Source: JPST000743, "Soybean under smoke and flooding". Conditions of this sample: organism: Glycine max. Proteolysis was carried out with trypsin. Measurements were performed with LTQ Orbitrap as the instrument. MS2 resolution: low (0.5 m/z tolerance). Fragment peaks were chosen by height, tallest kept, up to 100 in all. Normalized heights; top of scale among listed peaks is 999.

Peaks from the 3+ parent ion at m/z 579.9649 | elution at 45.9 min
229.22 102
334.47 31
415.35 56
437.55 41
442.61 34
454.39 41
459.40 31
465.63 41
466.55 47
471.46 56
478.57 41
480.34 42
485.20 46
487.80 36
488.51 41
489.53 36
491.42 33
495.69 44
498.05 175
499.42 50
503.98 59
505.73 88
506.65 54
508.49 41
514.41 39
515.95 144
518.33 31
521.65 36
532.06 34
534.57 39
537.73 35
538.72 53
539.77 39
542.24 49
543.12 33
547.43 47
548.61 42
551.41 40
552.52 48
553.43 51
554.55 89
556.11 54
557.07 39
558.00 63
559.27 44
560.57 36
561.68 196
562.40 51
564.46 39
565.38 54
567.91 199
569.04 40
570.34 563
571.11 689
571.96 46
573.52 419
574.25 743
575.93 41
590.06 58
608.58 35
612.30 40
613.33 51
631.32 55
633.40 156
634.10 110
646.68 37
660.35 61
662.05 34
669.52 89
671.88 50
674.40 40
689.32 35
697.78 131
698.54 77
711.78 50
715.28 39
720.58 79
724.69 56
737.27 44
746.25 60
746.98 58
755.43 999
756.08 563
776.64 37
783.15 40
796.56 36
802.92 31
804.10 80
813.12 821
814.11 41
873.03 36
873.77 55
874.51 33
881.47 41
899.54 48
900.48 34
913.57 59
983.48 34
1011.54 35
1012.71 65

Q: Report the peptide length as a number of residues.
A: It contains 15 residues.

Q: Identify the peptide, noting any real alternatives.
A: IDDESALSLWHPNLK (near certain, 99%)

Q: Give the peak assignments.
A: 498.05 [y8^2]; 554.55 [y9^2]; 633.40 [y11^2]; 697.78 [y12^2]; 755.43 [y13^2]; 813.12 [y14^2]; 229.22 [b2]; 631.32 [b6]; 574.25 [precursor-H2O^3]

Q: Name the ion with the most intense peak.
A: The peak at m/z 755.43 belongs to y13^2, i.e. the last 13 residues (DESALSLWHPNLK), charge 2+.

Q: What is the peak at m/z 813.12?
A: mz=813.12; ion=y14^2; description=the last 14 residues (DDESALSLWHPNLK), charge 2+

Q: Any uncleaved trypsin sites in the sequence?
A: Missed cleavages: none.

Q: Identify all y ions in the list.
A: y8, y9, y11, y12, y13 and y14.